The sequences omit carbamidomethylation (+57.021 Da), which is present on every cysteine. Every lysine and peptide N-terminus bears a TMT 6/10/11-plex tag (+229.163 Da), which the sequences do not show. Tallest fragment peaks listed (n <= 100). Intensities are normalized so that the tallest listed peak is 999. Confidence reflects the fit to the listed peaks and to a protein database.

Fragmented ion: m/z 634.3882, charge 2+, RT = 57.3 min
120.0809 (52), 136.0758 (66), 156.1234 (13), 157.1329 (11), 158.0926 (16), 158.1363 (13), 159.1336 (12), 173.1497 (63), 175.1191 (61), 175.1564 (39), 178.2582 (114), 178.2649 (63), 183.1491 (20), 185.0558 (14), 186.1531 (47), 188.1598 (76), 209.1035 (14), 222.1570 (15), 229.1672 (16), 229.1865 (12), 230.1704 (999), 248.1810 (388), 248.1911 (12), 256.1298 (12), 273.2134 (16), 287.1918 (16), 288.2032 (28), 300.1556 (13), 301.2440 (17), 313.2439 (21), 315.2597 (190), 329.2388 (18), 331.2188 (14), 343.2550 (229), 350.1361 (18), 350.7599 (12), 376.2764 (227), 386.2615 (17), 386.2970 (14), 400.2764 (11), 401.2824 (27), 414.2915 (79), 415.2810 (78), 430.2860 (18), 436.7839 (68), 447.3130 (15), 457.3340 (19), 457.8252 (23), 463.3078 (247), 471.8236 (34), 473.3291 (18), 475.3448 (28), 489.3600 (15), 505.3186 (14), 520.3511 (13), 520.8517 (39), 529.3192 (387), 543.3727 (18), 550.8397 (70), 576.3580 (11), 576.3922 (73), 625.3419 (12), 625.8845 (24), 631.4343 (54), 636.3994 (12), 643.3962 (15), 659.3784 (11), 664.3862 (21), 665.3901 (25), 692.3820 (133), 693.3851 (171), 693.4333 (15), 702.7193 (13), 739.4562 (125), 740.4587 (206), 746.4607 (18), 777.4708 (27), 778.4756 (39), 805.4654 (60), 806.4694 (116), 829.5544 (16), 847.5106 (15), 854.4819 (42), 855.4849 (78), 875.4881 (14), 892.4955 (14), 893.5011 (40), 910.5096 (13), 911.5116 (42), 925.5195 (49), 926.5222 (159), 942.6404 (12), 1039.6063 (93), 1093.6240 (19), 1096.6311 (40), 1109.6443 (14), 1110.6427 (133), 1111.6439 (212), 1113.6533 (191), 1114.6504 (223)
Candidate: LADYISK
Confidence in the match: high
Monoisotopic mass: 1266.7589 Da | Mass error: +2.3 ppm | Cleavages seen: 6 of 6 | Protein match: PRA1 family protein (Arl6ip5, G3GS61) | Location: 179-185 | Protein's organism: Cricetulus griseus | Observed mass: 1266.762 Da
Annotation: 376.2764 is y1, 463.3078 is y2, 576.3922 is y3, 739.4562 is y4, 854.4819 is y5, 925.5195 is y6, 343.2550 is b1, 414.2915 is b2, 529.3192 is b3, 692.3820 is b4, 805.4654 is b5, 892.4955 is b6, 315.2597 is a1, 386.2970 is a2, 664.3862 is a4, 777.4708 is a5, 350.1361 is int ADY, 136.0758 is immonium Y, 230.1704 is cleaved tag

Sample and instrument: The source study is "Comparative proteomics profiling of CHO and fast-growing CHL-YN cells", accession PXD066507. Organism(s): Cricetulus griseus. Conditions of this sample: tmt channels: CHO-K1-IgG cells, CHL-YN-IgG cells, lung tissue (triplicates); fraction: 24. The proteins were cleaved with trypsin. The peptide ions were fragmented by HCD; the mass spectrometer was Orbitrap Fusion Lumos.